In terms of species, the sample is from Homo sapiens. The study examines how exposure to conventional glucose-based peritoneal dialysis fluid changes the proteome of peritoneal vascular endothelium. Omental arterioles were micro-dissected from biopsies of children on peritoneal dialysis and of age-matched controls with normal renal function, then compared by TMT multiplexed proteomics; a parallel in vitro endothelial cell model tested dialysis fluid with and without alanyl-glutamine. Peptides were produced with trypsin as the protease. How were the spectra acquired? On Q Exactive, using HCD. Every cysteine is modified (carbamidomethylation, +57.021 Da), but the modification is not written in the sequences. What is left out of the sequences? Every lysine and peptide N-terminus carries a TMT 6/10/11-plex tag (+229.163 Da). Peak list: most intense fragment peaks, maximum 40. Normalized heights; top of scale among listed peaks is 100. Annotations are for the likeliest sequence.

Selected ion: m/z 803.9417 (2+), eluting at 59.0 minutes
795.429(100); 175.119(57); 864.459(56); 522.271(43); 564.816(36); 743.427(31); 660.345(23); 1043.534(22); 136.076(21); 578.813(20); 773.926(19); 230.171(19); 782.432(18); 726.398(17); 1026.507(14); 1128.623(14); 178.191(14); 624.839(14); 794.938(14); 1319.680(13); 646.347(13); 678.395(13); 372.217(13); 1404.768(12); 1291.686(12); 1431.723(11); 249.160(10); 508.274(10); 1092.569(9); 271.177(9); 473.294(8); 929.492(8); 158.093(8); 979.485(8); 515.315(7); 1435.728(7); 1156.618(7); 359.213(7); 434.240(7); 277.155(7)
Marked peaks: 136.08 = immonium Y, 158.09 = y1-17, 175.12 = y1, 230.17 = intact tag, 249.16 = internal-IY-28, 271.18 = y2-17, 277.16 = internal-IY, 359.21 = b1, 434.24 = y3-17, 515.32 = b2, 522.27 = b7^2, 578.81 = b8^2, 624.84 = y10^2, 660.35 = b9^2, 678.40 = y5, 726.40 = b4-17, 743.43 = b4, 782.43 = b5-18, 794.94 = p-18^2, 795.43 = p-17^2, 864.46 = y7, 929.49 = b6, 979.49 = y8, 1026.51 = b7-17, 1043.53 = b7, 1092.57 = y9, 1128.62 = a8, 1156.62 = b8, 1291.69 = a9, 1319.68 = b9
Match: ERLDGENIYIR
Confidence: confident
Other candidates: -
Theoretical neutral mass: 1605.8678 Da | Intensity explained: 81% | Cleavages seen: 9 of 10 | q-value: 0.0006 | Protein's organism: Homo sapiens | Measured neutral mass: 1605.869 Da | Residues whose order the peaks leave open: G5-E6